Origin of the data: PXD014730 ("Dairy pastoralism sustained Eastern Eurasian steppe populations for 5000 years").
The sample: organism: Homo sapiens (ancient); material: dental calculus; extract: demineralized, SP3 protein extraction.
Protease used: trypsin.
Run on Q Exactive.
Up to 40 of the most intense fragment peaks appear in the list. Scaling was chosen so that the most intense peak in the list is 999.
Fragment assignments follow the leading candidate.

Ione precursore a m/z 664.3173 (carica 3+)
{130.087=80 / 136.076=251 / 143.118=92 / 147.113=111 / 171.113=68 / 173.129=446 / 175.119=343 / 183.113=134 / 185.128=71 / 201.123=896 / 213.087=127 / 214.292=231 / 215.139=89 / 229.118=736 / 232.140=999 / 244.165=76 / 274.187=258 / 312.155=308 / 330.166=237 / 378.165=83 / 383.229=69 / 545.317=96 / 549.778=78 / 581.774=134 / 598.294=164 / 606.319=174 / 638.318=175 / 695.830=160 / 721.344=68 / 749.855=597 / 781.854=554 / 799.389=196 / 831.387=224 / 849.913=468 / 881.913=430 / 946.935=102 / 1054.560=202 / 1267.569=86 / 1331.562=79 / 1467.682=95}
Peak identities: 175.119 y1 +R, 232.140 y2 +G, 598.294 y6, 581.774 y10++, 638.318 y11++ +I, 695.830 y12++ +D, 781.854 y14++ +GD, 831.387 y15++ +V, 881.913 y16++ +T, 229.118 b2 +VE, 330.166 b3 +T, 549.778 y10-CH4SO++, 606.319 y11-CH4SO++, 749.855 y14-CH4SO++, 799.389 y15-CH4SO++, 849.913 y16-CH4SO++, 312.155 b3-H2O, 201.123 a2, 185.128 IA internal, 213.087 PD internal
Likeliest peptide: VETVGDDIAW(+3.99)M(+15.99)RPGPDGR [more likely than not, 80%]